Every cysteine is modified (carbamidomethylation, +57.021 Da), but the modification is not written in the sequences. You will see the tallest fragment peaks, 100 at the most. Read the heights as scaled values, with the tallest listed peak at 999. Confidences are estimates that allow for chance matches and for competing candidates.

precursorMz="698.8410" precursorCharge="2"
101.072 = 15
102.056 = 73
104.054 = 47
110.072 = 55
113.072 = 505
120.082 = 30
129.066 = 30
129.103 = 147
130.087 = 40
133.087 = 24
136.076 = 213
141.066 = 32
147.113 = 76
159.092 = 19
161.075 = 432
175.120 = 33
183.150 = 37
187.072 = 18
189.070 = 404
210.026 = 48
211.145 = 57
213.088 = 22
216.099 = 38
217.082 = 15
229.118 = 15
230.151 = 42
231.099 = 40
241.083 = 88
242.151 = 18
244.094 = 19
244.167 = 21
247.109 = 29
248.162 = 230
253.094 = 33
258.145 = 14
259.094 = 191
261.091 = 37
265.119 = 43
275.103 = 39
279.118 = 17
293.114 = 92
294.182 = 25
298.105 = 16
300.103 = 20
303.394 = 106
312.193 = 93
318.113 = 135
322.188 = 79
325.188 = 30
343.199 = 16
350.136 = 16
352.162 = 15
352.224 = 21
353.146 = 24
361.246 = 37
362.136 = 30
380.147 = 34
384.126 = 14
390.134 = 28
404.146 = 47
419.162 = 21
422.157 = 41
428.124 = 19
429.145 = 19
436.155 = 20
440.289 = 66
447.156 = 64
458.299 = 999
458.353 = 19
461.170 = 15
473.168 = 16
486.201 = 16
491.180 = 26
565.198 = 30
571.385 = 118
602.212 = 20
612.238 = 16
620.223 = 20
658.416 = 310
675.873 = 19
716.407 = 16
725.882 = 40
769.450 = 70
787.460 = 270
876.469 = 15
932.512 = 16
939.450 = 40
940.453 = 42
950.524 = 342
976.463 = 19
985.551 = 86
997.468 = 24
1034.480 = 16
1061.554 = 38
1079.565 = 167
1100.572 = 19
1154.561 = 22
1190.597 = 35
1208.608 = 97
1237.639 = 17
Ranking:
  GMEEYESLPLTK (confidence 99%)
Formula: C61H97N13O22S
Theoretical neutral mass: 1395.6592 Da
Share of listed intensity explained: 74%
Bond coverage: 10 of 11
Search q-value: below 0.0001
Observed mass: 1395.667 Da
Matched peaks: 102.056 E immonium; 104.054 M immonium; 129.103 y1-18; 130.087 y1-17; 136.076 Y immonium; 147.113 y1; 161.075 a2; 183.150 internal-LP-28; 189.070 b2; 211.145 internal-LP; 217.082 internal-ES; 230.151 y2-18; 231.099 internal-EE-28; 241.083 internal-EE-18; 248.162 y2; 259.094 internal-EE; 261.091 internal-ME; 265.119 internal-EY-28; 275.103 internal-EY-18; 293.114 internal-EY; 294.182 internal-PLT-18; 300.103 b3-18; 312.193 internal-PLT; 318.113 b3; 361.246 y3; 362.136 internal-YES-18; 380.147 internal-YES; 390.134 internal-MEE; 404.146 internal-EEY-18; 419.162 a4; 422.157 internal-EEY; 429.145 b4-18; 440.289 y4-18; 447.156 b4; 458.299 y4; 571.385 y5; 658.416 y6; 769.450 y7-18; 787.460 y7; 932.512 y8-18; 950.524 y8; 1061.554 y9-18; 1079.565 y9; 1190.597 y10-18; 1208.608 y10

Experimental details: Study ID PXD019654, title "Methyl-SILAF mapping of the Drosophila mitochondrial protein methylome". Taxon: Drosophila melanogaster. The peptides come from proteins digested with trypsin. Fragmented by HCD.